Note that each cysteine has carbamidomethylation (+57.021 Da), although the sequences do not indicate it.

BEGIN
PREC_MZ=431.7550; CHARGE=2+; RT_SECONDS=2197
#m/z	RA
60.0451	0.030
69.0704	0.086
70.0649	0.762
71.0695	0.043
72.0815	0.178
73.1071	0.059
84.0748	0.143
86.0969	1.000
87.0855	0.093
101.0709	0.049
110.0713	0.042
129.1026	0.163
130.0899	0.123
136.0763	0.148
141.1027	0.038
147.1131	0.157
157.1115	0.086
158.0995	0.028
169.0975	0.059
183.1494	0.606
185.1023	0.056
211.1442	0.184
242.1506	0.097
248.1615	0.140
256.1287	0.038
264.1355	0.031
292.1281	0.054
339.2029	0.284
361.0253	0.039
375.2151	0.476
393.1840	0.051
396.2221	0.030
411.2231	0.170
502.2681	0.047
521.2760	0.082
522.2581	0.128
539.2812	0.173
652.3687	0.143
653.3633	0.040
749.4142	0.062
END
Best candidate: IPIQYTK, 99%
PTMs: none
Chemical formula: C41H67N9O11
Error: -0.6 ppm
Share of listed intensity explained: 80%
Bonds covered: 6 of 6
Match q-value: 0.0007
Protein match: Protein translocase subunit SecY (secY, A0A0H2UNE3)
Residues: 244-250
Fragment assignments: 147.1131 -> y1 | 248.1615 -> y2 | 411.2231 -> y3 | 539.2812 -> y4 | 652.3687 -> y5 | 749.4142 -> y6 | 375.2151 -> y6^2 | 211.1442 -> b2 | 129.1026 -> y1-H2O | 521.2760 -> y4-H2O | 522.2581 -> y4-NH3 | 183.1494 -> a2 | 242.1506 -> IQ internal | 264.1355 -> QY-CO internal | 292.1281 -> QY internal | 339.2029 -> PIQ internal | 502.2681 -> PIQY internal | 70.0649 -> imm(P) | 86.0969 -> imm(L/I) | 101.0709 -> imm(Q) | 136.0763 -> imm(Y) | 71.0695 -> imm(P) M+1

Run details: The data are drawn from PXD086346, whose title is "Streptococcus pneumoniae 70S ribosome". Sample: Streptococcus pneumoniae TIGR4. Sample conditions: strain: TIGR4; material: purified 70S ribosome; genotype: wild type; extract: in-gel trypsin digest, three gel slices. Enzyme used for proteolysis: trypsin. Instrument for these spectra: Q Exactive HF.